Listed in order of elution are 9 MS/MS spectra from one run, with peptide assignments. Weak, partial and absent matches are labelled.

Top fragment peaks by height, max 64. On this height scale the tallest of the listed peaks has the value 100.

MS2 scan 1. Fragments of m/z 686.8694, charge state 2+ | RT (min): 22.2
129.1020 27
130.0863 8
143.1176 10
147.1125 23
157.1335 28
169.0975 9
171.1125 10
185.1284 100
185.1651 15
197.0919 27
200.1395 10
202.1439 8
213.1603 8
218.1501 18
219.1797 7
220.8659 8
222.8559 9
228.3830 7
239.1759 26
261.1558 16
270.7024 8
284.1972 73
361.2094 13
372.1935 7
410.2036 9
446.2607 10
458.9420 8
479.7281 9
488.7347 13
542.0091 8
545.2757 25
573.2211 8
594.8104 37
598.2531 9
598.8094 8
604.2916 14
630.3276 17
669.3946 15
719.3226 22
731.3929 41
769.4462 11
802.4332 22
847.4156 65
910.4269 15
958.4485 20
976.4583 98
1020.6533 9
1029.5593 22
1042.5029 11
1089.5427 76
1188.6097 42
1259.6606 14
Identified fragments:
147.1125: y1 +K
218.1501: y2 +A
361.2094: y3 +E(+14.02)
604.2916: y5 +NE
719.3226: y6 +D
847.4156: y7 +K
976.4583: y8 +E
488.7347: y8^2
1089.5427: y9 +I
545.2757: y9^2
1188.6097: y10 +V
594.8104: y10^2
630.3276: y11^2 +A
185.1284: b2 +IA
284.1972: b3 +V
769.4462: b7
129.1020: y1-18
130.0863: y1-17
200.1395: y2-18
958.4485: y8-18
479.7281: y8-18^2
157.1335: a2
143.1176: int AV-28
171.1125: int AV
185.1651: int VI-28
213.1603: int VI
Likeliest peptide: IAVIEKDNEE(+14.02)AK
Probability correct: 0.85
Not ruled out: IAVIEKDNE(+14.02)EAK 0.05
Localization is not certain.

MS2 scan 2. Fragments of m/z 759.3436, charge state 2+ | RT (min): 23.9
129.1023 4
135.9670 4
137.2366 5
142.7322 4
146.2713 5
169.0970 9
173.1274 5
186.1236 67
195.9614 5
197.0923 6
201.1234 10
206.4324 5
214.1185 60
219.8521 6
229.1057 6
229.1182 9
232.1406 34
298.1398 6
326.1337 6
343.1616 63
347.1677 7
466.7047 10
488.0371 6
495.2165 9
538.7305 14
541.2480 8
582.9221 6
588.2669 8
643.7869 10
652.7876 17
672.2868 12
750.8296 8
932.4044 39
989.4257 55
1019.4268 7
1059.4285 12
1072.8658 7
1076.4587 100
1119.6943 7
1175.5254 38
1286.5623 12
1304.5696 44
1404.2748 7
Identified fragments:
232.1406: y2 +GR
347.1677: y3 +D
541.2480: y4 +H(+57.02)
672.2868: y5 +M
932.4044: y7 +PY
466.7047: y7^2
989.4257: y8 +G
495.2165: y8^2
1076.4587: y9 +S
538.7305: y9^2
1175.5254: y10 +V
588.2669: y10^2
1304.5696: y11 +E
652.7876: y11^2
214.1185: b2 +NV
343.1616: b3 +E
1059.4285: y9-17
197.0923: b2-17
326.1337: b3-17
186.1236: a2
750.8296: p-17^2
201.1234: int VE-28
229.1182: int VE
Likeliest peptide: NVEVSGPYMH(+57.02)DGR
Probability correct: 0.75

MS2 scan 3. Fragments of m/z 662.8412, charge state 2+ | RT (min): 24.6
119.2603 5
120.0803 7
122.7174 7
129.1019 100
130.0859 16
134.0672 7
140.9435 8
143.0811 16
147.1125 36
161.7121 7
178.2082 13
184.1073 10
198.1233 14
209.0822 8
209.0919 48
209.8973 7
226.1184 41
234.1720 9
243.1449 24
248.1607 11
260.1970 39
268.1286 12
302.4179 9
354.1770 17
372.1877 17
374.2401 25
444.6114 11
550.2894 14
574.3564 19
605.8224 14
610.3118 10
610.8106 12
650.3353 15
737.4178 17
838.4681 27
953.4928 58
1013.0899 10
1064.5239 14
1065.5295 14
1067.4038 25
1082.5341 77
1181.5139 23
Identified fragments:
147.1125: y1 +K
260.1970: y2 +I
374.2401: y3 +N
574.3564: y5 +SL
737.4178: y6 +Y
838.4681: y7 +T
953.4928: y8 +N(+0.98)
1082.5341: y9 +E
605.8224: y10^2 +K
243.1449: b2 +NK
372.1877: b3 +E
129.1019: y1-18
130.0859: y1-17
1064.5239: y9-18
226.1184: b2-17
354.1770: b3-18
1065.5295: y9-18 isotope
Likeliest peptide: NKEN(+0.98)TYSLNIK
Probability correct: 0.99

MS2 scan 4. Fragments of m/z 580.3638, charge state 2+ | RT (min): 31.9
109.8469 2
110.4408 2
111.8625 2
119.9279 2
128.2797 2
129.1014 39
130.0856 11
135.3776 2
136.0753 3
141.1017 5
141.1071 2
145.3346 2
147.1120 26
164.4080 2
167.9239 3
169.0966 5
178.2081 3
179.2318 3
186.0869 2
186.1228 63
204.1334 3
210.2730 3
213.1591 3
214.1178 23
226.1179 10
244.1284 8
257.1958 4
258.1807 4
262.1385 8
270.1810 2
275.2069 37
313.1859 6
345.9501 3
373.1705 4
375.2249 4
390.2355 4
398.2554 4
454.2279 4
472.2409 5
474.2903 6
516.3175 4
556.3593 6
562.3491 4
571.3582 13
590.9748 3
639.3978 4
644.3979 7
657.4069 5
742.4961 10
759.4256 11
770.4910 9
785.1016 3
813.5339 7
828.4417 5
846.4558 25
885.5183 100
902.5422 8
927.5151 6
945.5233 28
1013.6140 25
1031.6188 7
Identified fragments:
147.1120: y1 +K
275.2069: y2 +K
390.2355: y3 +D
556.3593: b4
657.4069: b5 +T
770.4910: b6 +L
885.5183: b7 +D
1013.6140: b8 +K
129.1014: y1-18
130.0856: y1-17
257.1958: y2-18
258.1807: y2-17
639.3978: b5-18
742.4961: a6
571.3582: p-18^2
Likeliest peptide: (+26.02)-RLFLTLDKK
Probability correct: 0.55

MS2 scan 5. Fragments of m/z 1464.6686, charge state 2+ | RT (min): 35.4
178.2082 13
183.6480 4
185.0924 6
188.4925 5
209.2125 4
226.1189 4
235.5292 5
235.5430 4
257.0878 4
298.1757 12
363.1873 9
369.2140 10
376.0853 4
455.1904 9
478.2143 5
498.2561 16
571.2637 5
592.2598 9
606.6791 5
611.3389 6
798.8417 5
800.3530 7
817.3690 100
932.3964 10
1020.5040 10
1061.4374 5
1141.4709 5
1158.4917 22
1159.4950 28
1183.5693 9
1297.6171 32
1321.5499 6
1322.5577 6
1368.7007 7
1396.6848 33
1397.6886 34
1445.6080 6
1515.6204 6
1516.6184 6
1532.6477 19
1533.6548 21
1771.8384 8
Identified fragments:
363.1873: y3 +SEK
478.2143: y4 +D
592.2598: y5 +N
817.3690: y7 +PQ
932.3964: y8 +D
1061.4374: y9 +E
1158.4917: y10 +P
1321.5499: y11 +Y
1532.6477: y13 +PN
1159.4950: y20^2
185.0924: b2 +(+42.01)-AA
298.1757: b3 +I
369.2140: b4 +A
498.2561: b5 +E
611.3389: b6 +L
1020.5040: b10
1183.5693: b11 +Y
1297.6171: b12 +N
1396.6848: b13 +V
1141.4709: y10-17
1515.6204: y13-17
226.1189: int PQ
455.1904: int DPQN
1322.5577: y11 isotope
1397.6886: b13 isotope
1516.6184: y13-17 isotope
1533.6548: y13 isotope
Likeliest peptide: (+42.01)-AAIAELQSHGYNVPNYPEDPQNDSEK
Probability correct: 0.90

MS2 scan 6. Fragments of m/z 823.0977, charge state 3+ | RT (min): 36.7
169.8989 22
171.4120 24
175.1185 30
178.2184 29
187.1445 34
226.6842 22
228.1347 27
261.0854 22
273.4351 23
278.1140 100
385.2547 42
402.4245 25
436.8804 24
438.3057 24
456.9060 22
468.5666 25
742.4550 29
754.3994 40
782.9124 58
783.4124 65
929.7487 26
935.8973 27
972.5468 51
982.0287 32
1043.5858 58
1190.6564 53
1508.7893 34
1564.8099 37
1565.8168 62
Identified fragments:
175.1185: y1 +R
385.2547: y3 +PI
742.4550: y6 +QTK
972.5468: y8 +TE
1043.5858: y9 +A
1190.6564: y10 +F
754.3994: y13^2 +PGY
1564.8099: y14 +G
782.9124: y14^2
278.1140: b2 +YN
261.0854: b2-17
228.1347: int VQ
783.4124: y14^2 isotope
1565.8168: y14 isotope
Likeliest peptide: YNVQINGIGPGYFATEQTKPIR with an M+1 precursor
Probability correct: 0.75
Not ruled out: YNVQIN(+0.98)GIGPGYFATEQTKPIR 0.10
A deamidated peptide is hard to tell from a heavier isotope of the unmodified one.

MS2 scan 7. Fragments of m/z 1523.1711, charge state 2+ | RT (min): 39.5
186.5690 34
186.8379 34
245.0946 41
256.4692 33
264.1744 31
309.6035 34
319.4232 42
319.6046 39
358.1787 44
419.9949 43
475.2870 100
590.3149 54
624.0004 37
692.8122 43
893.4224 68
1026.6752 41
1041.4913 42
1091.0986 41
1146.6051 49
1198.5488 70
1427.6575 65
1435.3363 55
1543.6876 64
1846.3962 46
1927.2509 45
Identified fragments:
475.2870: y5
590.3149: y6 +D
893.4224: y9 +SSE
1198.5488: y12 +GTF
1427.6575: y15 +GAT
358.1787: int PM(+15.99)L
Likeliest peptide: YPM(+15.99)LTSMQGTDVYN(+0.98)GATGTFSSEDGGTIK
Probability correct: 0.55

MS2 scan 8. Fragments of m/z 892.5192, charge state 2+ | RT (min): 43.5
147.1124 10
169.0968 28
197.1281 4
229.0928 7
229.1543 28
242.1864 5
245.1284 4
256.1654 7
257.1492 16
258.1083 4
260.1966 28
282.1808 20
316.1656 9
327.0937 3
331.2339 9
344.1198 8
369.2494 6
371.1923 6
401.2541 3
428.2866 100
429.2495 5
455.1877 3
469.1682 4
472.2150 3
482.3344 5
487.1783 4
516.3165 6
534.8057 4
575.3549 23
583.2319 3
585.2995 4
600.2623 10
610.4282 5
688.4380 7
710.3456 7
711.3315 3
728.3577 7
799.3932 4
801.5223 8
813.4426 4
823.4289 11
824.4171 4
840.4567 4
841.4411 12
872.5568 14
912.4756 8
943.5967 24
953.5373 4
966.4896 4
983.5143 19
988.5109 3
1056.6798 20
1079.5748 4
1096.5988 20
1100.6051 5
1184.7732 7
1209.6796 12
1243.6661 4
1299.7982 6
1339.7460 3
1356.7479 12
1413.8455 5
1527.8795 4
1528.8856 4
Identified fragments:
147.1124: y1 +K
260.1966: y2 +L
331.2339: y3 +A
428.2866: y4 +P
575.3549: y5 +F
688.4380: y6 +L
801.5223: y7 +L
872.5568: y8 +A
943.5967: y9 +A
1056.6798: y10 +L
1184.7732: y11 +K
1299.7982: y12 +D
1413.8455: y13 +N
1527.8795: y14 +N
257.1492: b2 +IE(+14.02)
371.1923: b3 +N
600.2623: b5 +ND
728.3577: b6 +K
841.4411: b7 +L
912.4756: b8 +A
983.5143: b9 +A
1096.5988: b10 +L
1209.6796: b11 +L
1356.7479: b12 +F
242.1864: y2-18
583.2319: b5-17
710.3456: b6-18
711.3315: b6-17
823.4289: b7-18
824.4171: b7-17
966.4896: b9-17
1079.5748: b10-17
229.1543: a2
813.4426: a7
169.0968: int PA
229.0928: int NN
245.1284: int FP
256.1654: int LAA
258.1083: int E(+14.02)N
282.1808: int PAL
316.1656: int FPA
344.1198: int NND
369.2494: int LAAL
429.2495: int LFPA
472.2150: int NNDK
487.1783: int E(+14.02)NND
1528.8856: y14 isotope
Likeliest peptide: IE(+14.02)NNDKLAALLFPALK
Probability correct: 0.90

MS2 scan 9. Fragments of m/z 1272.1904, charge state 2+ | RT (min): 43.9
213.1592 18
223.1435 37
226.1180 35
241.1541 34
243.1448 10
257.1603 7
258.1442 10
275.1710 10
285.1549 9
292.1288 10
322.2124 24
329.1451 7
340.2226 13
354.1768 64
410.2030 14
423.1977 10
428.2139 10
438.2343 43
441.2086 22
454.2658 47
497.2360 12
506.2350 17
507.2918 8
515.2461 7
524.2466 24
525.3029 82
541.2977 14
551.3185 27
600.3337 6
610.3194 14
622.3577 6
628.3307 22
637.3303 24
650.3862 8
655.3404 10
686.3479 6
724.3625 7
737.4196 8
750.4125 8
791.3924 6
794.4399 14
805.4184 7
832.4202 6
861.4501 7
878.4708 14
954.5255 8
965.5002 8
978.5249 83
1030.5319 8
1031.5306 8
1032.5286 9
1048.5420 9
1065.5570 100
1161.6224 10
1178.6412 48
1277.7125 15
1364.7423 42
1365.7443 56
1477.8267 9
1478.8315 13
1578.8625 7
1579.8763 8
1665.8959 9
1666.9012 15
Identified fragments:
275.1710: y2 +QK
438.2343: y3 +Y
551.3185: y4 +I
650.3862: y5 +V
737.4196: y6 +S
794.4399: y7 +G
978.5249: y9 +PS
1065.5570: y10 +S
1178.6412: y11 +I
1277.7125: y12 +V
1364.7423: y13 +S
1477.8267: y14 +I
1578.8625: y15 +T
1665.8959: y16 +S
241.1541: b2 +(+26.02)-IT
340.2226: b3 +V
454.2658: b4 +N
525.3029: b5 +A
622.3577: b6 +P
750.4125: b7 +Q
878.4708: b8 +Q
965.5002: b9 +S
1365.7443: b13
1478.8315: b14 +I
257.1603: y2-18
258.1442: y2-17
223.1435: b2-18
322.2124: b3-18
507.2918: b5-18
861.4501: b8-17
1048.5420: b10-18
1161.6224: b11-18
213.1592: a2
226.1180: int PQ
285.1549: int VNA
292.1288: int YQ
329.1451: int SPSG
354.1768: int PQQ
428.2139: int PSGSV
441.2086: int PQQS
541.2977: int PSGSVI
655.3404: int PQQSTI
1579.8763: y15 isotope
1666.9012: y16 isotope
Likeliest peptide: (+26.02)-ITVNAPQQSTISVISPSGSVIYQK
Probability correct: 0.90

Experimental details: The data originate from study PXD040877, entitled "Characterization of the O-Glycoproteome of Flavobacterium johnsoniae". The origin of the sample is Flavobacterium johnsoniae UW101. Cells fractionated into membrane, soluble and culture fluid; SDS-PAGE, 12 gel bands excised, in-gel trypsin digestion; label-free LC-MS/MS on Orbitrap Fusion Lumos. Sample conditions: strain: UW101; extract: SDS-PAGE gel bands, trypsin digest. Proteins were cut into peptides with trypsin. Mass spectrometer used: Orbitrap Fusion Lumos.